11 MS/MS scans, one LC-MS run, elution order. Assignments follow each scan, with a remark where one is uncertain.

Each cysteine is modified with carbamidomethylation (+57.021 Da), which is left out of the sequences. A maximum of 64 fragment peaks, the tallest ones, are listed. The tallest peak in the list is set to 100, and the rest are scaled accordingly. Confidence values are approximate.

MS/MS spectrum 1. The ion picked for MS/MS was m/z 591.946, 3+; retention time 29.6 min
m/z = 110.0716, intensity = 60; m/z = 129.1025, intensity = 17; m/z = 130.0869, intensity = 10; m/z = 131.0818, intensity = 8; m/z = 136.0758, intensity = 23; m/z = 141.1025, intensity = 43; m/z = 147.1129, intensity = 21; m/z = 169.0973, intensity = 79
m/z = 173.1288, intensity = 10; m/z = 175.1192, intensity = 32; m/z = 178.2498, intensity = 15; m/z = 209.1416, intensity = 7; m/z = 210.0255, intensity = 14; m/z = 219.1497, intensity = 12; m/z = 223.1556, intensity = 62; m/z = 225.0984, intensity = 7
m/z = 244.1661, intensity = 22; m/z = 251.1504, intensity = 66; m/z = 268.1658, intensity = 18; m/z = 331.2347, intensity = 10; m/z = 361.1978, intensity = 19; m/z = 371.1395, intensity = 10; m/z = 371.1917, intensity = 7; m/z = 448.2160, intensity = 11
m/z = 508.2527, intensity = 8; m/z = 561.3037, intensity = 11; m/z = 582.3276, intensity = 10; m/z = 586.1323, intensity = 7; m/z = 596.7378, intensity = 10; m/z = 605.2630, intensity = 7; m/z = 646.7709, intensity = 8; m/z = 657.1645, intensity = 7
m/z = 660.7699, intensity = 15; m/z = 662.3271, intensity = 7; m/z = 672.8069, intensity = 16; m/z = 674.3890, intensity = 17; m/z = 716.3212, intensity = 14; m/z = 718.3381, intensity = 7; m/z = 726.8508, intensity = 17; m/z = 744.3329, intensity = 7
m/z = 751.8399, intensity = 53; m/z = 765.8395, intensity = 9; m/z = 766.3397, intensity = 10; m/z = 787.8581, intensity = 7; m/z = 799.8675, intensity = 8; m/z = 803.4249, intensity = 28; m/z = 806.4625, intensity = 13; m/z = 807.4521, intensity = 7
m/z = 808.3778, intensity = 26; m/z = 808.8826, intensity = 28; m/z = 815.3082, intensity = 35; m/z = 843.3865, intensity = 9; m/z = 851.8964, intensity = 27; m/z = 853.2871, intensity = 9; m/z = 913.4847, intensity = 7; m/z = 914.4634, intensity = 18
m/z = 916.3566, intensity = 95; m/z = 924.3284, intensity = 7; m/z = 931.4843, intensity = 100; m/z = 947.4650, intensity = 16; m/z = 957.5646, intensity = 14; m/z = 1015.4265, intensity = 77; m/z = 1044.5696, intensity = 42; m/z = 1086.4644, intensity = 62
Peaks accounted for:
y1 +K: 147.11
y2 +P: 244.17
y13^2: 726.85
y14^2 +Y: 808.38
y15^2 +S: 851.90
b11^2: 596.74
b12^2 +Q: 660.77
b14^2 +PI: 765.84
y1-18: 129.10
y1-17: 130.09
y13-17^2: 718.34
y14-17^2: 799.87
y15-17^2: 843.39
a2: 131.08
immonium H: 110.07
immonium Y: 136.08
b14^2 13C: 766.34
y14^2 13C: 808.88
Best hit: ASYEINHAGPNQPIPK with a calcium ion in place of two protons (+37.947 Da) (unlocalised)
Estimated probability: 40%

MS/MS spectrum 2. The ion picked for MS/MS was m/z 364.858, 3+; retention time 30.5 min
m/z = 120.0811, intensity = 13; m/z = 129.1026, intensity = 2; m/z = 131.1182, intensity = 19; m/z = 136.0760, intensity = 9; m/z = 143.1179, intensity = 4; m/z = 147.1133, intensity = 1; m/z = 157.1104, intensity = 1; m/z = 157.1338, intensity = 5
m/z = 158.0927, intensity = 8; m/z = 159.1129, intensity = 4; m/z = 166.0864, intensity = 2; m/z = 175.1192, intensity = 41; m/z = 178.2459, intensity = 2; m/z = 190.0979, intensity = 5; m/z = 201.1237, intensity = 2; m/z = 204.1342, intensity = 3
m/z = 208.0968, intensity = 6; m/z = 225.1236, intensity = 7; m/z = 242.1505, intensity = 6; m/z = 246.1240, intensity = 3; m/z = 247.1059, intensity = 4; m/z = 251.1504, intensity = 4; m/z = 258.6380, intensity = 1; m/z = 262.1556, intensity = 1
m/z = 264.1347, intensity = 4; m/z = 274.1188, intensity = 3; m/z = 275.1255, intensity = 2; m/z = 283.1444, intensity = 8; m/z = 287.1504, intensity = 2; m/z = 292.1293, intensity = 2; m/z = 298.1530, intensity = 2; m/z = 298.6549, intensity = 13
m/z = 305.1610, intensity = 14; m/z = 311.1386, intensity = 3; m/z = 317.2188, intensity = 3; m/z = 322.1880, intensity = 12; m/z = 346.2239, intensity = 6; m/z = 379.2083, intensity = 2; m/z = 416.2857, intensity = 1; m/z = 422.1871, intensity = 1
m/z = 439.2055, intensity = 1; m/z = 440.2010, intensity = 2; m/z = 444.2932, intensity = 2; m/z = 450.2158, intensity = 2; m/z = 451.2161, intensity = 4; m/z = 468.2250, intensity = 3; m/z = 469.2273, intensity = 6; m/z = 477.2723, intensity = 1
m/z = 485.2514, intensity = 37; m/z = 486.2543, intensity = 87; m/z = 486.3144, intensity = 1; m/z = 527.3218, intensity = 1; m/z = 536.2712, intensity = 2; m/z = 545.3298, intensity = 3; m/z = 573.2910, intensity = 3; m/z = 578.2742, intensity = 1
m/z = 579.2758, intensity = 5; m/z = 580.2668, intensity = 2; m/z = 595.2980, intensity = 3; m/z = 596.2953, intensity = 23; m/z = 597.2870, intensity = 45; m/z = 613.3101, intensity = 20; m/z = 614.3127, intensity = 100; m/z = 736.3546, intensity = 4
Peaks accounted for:
y1 +R: 175.12
y3 +FG: 379.21
y4^2 +H: 258.64
y5 +G: 573.29
y5^2: 287.15
y6 +Y: 736.35
y1-18: 157.11
y1-17: 158.09
a2: 143.12
immonium F: 120.08
immonium Y: 136.08
Best hit: AVSVYGHFGR
Estimated probability: 45%

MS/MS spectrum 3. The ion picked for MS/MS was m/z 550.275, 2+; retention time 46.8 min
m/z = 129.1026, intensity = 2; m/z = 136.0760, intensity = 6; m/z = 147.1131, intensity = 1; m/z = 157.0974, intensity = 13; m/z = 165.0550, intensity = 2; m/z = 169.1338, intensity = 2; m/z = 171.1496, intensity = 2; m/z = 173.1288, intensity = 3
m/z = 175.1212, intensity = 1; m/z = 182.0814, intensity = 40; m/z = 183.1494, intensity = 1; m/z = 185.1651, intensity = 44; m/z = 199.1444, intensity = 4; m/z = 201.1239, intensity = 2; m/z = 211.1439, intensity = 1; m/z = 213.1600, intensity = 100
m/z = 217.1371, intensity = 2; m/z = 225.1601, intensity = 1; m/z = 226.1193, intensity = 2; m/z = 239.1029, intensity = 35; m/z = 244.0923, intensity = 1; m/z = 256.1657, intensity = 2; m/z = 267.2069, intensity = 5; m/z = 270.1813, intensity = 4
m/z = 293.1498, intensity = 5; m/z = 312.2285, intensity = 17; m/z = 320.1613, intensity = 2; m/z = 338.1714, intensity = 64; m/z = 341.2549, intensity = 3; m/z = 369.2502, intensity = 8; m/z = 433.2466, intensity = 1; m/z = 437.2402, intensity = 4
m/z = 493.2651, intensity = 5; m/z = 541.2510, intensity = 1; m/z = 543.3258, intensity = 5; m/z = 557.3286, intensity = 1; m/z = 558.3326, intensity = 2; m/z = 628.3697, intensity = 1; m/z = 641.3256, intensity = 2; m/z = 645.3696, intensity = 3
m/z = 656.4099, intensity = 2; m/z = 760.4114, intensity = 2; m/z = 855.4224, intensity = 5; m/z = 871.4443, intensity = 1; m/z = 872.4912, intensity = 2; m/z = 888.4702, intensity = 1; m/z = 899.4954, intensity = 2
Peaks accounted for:
y1 +R: 175.12
y5: 641.33
y7 +DV: 855.42
a2: 217.14
immonium Y: 136.08
Best hit: LMDVTTYTR
Estimated probability: 30%

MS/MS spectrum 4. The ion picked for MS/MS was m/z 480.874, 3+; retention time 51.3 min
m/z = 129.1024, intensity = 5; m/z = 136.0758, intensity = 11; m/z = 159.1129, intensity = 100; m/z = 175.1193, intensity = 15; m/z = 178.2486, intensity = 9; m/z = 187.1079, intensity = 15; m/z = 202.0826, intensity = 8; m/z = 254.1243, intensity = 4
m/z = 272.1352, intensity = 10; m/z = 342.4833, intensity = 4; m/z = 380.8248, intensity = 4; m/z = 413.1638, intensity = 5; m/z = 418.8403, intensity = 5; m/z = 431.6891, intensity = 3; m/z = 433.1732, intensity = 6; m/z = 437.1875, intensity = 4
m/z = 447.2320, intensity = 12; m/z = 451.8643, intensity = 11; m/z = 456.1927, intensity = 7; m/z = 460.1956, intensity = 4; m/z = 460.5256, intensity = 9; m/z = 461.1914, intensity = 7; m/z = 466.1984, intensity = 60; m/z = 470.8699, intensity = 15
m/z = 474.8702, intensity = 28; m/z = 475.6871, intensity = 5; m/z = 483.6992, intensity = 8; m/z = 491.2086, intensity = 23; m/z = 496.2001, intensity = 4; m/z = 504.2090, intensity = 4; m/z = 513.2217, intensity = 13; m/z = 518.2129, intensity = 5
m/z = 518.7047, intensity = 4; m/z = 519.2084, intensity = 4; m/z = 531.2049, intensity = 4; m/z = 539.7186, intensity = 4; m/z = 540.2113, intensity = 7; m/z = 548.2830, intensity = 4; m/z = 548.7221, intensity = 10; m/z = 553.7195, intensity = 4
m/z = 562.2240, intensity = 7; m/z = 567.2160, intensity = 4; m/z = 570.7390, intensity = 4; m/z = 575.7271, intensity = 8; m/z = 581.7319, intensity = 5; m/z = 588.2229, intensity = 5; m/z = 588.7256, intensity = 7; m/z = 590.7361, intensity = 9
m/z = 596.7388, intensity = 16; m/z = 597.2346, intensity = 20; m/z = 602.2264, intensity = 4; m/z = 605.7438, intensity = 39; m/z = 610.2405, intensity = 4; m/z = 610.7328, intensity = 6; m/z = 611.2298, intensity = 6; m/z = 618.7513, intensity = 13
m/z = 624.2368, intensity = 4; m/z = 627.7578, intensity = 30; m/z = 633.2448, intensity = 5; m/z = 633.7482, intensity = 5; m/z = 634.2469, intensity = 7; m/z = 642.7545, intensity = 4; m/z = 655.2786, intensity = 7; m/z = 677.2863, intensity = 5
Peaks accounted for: -
Best hit: no confident match

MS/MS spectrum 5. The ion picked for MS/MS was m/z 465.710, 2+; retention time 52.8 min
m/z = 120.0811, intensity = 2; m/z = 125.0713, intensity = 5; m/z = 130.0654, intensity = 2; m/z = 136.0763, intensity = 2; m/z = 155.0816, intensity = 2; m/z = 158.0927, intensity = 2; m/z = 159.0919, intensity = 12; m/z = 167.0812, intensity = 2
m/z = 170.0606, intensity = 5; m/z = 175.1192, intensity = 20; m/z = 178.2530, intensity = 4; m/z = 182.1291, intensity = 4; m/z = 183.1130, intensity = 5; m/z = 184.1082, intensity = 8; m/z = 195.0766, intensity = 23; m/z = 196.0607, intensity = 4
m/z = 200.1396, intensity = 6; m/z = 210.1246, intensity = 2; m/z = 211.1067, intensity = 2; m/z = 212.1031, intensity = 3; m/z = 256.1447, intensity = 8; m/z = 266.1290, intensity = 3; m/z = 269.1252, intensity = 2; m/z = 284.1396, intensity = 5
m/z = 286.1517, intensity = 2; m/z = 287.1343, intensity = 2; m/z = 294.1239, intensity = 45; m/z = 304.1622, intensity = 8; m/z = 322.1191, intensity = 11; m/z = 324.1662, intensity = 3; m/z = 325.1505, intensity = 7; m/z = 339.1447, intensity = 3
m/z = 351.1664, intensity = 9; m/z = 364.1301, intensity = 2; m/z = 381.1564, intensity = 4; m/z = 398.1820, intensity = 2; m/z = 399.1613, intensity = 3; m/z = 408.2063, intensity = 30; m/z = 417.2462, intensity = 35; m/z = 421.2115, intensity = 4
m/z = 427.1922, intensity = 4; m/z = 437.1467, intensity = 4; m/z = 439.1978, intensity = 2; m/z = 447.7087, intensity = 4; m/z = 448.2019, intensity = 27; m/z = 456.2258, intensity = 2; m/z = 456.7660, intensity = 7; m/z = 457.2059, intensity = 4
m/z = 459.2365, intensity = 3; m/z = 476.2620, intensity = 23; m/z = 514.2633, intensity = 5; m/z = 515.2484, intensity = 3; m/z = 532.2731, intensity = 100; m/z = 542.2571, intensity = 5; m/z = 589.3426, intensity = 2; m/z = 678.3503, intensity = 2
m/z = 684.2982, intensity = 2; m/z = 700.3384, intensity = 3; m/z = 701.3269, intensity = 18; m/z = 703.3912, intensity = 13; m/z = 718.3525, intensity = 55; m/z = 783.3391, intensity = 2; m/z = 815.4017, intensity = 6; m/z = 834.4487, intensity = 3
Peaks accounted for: -
Best hit: unidentified

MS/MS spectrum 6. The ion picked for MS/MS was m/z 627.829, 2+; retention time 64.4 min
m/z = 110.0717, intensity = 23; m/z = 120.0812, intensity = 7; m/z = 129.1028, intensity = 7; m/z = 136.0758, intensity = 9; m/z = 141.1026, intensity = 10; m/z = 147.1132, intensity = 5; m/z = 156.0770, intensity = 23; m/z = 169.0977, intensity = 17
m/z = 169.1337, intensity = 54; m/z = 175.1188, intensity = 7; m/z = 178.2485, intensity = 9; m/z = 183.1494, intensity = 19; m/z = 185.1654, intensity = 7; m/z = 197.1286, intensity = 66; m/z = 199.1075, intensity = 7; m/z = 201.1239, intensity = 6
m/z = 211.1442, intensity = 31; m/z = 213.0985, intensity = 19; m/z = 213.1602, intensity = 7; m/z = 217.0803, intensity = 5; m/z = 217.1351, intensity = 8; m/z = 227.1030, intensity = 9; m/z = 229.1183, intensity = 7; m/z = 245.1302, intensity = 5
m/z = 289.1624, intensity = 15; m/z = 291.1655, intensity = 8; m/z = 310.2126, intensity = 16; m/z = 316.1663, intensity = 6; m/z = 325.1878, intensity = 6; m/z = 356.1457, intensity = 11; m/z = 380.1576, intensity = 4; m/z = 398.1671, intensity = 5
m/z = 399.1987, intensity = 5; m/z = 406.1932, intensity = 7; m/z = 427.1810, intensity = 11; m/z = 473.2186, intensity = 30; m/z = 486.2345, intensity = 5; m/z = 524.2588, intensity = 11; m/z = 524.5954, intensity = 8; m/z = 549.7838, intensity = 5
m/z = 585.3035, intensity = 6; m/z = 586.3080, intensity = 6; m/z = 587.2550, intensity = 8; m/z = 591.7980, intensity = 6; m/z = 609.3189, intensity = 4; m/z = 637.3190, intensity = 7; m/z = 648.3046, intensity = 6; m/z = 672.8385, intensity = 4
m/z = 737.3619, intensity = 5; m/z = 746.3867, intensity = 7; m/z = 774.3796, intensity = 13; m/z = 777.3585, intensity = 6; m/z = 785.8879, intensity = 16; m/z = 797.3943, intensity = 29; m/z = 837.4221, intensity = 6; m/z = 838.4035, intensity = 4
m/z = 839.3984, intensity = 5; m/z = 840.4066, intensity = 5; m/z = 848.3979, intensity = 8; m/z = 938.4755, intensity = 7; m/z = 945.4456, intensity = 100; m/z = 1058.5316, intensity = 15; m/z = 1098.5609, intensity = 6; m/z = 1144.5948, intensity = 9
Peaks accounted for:
y1 +R: 175.12
y2 +N: 289.16
y6: 777.36
y7 +A: 848.40
y8 +P: 945.45
y9 +I: 1058.53
b2 +PV: 197.13
b3 +I: 310.21
a2: 169.13
internal-PA-28: 141.10
internal-PA: 169.10
internal-IP-28: 183.15
internal-VI-28: 185.17
internal-LD-28: 201.12
internal-IP: 211.14
internal-VI: 213.16
internal-ML-28: 217.14
internal-LD: 229.12
internal-ML: 245.13
Best hit: PVIPAEMLDNR
Estimated probability: 99%
Chemical formula: C54H91N15O17S; Intensity explained: 50%

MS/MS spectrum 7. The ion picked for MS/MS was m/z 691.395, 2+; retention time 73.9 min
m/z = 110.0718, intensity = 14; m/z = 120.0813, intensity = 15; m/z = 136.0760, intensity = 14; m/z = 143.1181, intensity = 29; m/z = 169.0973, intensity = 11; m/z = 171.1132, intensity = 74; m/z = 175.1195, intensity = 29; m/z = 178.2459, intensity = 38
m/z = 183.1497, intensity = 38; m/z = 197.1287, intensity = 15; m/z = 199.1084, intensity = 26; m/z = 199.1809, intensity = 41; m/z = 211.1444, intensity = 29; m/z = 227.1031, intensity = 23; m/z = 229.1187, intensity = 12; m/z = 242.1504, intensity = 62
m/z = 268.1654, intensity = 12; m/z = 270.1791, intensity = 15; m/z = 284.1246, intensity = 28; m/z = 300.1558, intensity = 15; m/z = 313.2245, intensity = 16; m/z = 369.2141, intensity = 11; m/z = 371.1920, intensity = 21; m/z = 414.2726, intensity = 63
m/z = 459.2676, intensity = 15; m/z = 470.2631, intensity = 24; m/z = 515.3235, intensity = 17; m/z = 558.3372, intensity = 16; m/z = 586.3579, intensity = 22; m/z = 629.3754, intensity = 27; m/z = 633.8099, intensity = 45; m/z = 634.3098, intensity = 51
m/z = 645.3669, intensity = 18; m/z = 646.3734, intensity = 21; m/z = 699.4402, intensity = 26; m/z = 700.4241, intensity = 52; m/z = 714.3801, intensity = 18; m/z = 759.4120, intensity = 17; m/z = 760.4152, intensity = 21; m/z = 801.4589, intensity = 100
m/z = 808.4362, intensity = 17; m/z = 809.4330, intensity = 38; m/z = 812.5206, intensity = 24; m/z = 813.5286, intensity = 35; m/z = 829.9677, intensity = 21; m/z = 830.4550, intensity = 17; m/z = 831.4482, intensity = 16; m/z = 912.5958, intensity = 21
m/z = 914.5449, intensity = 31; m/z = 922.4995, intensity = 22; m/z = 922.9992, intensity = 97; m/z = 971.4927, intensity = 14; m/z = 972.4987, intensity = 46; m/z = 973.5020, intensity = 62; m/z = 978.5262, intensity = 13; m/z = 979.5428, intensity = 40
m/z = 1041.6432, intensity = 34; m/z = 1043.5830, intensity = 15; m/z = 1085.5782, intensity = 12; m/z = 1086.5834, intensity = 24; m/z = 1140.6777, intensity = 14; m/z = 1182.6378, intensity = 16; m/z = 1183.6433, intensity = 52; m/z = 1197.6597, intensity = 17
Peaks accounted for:
y1 +R: 175.12
y4 +LGN: 459.27
y5 +V: 558.34
y6 +A: 629.38
y8 +TA: 801.46
y9 +I: 914.54
y10 +E: 1043.58
y12 +GP: 1197.66
b3 +LAG: 242.15
Best hit: LAGPEITAAVLGNR
Estimated probability: 99%
Chemical formula: C60H104N18O19; Intensity explained: 17%; Cleavage: one end was not made by the enzyme

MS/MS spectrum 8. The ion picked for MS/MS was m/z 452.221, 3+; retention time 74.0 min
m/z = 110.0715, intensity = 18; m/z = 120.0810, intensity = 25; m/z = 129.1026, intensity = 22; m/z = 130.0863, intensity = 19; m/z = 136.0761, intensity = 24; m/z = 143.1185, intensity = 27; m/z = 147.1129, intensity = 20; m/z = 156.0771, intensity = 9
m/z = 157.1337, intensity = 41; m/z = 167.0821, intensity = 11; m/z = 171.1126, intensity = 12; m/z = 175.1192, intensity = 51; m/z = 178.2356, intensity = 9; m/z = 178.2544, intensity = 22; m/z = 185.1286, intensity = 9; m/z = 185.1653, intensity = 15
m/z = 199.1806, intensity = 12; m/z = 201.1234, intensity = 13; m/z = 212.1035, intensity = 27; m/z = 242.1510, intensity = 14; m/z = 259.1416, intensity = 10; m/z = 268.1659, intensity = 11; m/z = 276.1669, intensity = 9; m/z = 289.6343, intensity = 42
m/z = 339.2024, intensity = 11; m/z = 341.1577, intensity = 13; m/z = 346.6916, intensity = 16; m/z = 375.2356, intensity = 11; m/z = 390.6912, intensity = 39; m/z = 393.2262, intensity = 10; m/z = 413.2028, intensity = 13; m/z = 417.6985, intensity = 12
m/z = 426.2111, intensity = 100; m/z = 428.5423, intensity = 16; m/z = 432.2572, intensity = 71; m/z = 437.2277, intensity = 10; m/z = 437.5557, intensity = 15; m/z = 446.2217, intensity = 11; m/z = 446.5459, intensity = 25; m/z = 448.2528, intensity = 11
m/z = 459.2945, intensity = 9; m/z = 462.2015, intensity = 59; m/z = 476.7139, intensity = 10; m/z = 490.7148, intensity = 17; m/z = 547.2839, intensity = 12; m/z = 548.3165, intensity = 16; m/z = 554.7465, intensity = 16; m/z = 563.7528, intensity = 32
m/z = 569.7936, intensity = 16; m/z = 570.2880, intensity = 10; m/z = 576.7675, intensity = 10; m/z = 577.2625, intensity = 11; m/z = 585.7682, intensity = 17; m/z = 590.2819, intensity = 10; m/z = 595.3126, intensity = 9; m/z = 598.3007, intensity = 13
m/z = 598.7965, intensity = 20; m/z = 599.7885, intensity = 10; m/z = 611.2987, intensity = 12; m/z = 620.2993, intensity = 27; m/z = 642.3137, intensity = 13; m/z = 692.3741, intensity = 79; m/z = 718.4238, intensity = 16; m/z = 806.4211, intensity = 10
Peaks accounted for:
y1 +R: 175.12
y2 +T: 276.17
y3 +V: 375.24
y4 +G: 432.26
y10^2: 585.77
y11^2 +L: 642.31
y11^3: 428.54
b2 +AL: 185.13
y2-17: 259.14
y10-18^2: 576.77
a2: 157.13
precursor-18^3: 446.22
precursor-17^3: 446.55
Best hit: ALLQNMVDGVTR and a calcium ion in place of two protons (+37.947 Da), position not fixed by the fragments
Estimated probability: 90%

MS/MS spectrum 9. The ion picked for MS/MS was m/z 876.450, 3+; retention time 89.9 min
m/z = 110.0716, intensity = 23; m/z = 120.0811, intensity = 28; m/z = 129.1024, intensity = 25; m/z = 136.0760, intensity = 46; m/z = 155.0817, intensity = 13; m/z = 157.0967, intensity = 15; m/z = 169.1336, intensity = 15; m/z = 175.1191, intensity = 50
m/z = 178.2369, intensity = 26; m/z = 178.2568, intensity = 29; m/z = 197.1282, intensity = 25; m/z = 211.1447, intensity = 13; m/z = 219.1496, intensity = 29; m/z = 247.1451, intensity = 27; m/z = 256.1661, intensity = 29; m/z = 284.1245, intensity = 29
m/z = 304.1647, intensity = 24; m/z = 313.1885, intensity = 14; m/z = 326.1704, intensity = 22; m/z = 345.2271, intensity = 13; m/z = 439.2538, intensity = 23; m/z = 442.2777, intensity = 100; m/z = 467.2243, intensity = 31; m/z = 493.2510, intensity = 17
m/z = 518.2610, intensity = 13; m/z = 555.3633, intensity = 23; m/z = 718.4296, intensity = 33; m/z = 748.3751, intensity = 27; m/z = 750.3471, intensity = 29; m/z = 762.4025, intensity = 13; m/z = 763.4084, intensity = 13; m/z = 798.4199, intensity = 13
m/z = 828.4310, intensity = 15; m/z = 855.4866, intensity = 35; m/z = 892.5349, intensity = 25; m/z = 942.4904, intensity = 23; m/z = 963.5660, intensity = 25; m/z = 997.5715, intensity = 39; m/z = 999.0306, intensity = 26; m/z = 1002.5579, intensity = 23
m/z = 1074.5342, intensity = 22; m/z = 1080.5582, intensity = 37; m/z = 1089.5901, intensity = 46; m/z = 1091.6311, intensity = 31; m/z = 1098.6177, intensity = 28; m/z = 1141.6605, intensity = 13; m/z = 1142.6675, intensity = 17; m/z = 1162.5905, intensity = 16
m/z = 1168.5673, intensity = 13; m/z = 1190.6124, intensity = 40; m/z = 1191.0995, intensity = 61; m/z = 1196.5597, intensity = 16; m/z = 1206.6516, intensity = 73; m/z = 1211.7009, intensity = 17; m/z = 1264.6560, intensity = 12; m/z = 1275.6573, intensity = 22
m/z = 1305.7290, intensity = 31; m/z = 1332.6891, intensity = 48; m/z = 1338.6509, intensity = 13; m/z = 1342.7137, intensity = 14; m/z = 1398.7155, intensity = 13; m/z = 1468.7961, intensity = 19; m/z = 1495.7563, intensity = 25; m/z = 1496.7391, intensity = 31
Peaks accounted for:
y1 +R: 175.12
y6: 750.35
y9 +PQV: 1074.53
y12 +PNL: 1398.72
y14^2 +TR: 828.43
y16^2 +EV: 942.49
y17^2 +I: 999.03
y20^2 +GYY: 1190.61
b2 +VF: 247.15
b3 +G: 304.16
b4 +Y: 467.22
b19^2: 1080.56
a2: 219.15
internal-PAD: 284.12
immonium F: 120.08
immonium Y: 136.08
Best hit: VFGYYIEVTRPNLPQVPADYER as its M+1 isotope
Estimated probability: 99%
Chemical formula: C122H180N30O35; Intensity explained: 28%

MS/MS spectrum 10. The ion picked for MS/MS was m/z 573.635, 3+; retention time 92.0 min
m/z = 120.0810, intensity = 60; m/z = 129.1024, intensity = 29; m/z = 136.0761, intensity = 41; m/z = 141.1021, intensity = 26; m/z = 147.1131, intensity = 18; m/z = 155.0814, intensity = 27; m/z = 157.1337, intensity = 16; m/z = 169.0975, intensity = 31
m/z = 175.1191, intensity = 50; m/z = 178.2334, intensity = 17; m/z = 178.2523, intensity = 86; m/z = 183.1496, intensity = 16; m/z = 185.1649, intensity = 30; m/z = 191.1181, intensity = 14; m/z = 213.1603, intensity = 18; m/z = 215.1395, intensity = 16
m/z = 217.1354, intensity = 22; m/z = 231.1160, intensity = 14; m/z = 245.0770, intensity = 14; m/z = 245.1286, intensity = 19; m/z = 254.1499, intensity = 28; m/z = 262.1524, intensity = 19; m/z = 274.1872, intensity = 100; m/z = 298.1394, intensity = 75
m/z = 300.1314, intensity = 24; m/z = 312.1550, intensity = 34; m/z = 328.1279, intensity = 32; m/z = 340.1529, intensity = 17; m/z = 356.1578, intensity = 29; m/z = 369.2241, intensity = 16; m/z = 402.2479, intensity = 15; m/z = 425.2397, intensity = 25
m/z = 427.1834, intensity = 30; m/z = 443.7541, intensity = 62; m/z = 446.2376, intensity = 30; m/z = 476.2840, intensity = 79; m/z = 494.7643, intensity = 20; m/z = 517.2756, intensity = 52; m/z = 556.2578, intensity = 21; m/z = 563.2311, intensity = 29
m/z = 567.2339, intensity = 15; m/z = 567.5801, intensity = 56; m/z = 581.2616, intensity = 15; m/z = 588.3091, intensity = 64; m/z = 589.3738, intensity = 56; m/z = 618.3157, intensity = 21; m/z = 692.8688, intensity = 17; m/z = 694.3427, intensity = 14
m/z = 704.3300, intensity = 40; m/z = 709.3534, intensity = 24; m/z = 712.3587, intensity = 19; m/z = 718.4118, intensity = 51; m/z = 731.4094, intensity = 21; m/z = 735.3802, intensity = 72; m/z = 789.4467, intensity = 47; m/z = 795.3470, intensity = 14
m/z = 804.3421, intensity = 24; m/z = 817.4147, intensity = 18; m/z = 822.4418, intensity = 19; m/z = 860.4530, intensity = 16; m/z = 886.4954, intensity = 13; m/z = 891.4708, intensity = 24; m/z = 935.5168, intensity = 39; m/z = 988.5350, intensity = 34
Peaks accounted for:
y1 +R: 175.12
y2 +V: 274.19
y4 +GD: 446.24
y5 +A: 517.28
y6 +A: 588.31
y7 +F: 735.38
y9 +GV: 891.47
y10^2 +P: 494.76
b2 +ED: 245.08
y8-17: 817.41
b3-18: 340.15
b7-18: 712.36
internal-PGV: 254.15
immonium F: 120.08
Best hit: EDLATSIPGVFAAGDVR as its M+1 isotope
Estimated probability: 90%
Chemical formula: C75H120N20O26; Intensity explained: 28%

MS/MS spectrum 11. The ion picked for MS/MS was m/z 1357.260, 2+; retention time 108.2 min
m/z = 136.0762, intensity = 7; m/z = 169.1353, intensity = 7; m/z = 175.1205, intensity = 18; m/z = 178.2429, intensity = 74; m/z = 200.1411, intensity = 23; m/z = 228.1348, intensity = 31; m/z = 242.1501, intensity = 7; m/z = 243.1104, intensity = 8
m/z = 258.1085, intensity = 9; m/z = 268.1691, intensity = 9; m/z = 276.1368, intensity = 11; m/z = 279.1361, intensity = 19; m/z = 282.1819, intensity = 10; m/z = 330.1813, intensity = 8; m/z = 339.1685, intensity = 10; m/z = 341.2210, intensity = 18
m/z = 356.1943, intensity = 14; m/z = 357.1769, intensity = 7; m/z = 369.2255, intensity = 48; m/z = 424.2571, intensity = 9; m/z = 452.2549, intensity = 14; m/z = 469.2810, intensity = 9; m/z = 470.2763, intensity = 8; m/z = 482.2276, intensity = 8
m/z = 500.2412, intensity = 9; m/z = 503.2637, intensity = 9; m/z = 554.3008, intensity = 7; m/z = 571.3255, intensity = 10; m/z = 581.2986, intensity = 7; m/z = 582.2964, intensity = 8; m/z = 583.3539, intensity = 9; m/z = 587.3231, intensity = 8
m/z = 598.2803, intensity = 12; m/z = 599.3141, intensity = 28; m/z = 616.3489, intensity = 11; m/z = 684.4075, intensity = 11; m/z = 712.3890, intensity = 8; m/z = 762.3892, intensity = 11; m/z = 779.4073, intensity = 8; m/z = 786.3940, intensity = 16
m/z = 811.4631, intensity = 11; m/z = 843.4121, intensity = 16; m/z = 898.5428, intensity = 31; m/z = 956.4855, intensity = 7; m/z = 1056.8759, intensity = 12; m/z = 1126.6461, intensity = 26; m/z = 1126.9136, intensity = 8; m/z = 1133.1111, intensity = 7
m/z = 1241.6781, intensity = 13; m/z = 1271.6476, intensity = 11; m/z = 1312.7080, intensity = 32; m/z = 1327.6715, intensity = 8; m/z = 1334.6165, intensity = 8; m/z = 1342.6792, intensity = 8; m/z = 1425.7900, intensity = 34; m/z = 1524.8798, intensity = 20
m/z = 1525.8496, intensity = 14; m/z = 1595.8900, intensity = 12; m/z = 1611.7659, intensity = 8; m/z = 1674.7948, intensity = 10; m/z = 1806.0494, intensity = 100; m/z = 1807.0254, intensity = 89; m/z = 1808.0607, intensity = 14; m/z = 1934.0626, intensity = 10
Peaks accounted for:
y1 +R: 175.12
y3 +PP: 369.23
y5 +TL: 583.35
y6 +T: 684.41
y8 +TL: 898.54
y10 +LD: 1126.65
y11 +D: 1241.68
y12 +A: 1312.71
y13 +I: 1425.79
y14 +V: 1524.88
y15 +A: 1595.89
y17 +PL: 1806.05
y18 +Q: 1934.06
b2 +NL: 228.13
b3 +I: 341.22
b5 +GA: 469.28
b6 +F: 616.35
b7 +Y: 779.41
b5-17: 452.25
b6-17: 599.31
b7-17: 762.39
a2: 200.14
internal-IGA: 242.15
internal-GAF: 276.14
internal-PLA: 282.18
immonium Y: 136.08
Best hit: NLIGAFYQPLAVIADLDTLTTLPPR as its M+1 isotope
Estimated probability: 99%
Chemical formula: C126H202N30O36; Intensity explained: 52%

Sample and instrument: The sample analysed here came from Moorella thermoacetica ATCC 39073. Conditions of this sample: strain: ATCC 39073. Digestion: trypsin. Mass spectrometer: Orbitrap Fusion Lumos. Fragmentation method: HCD.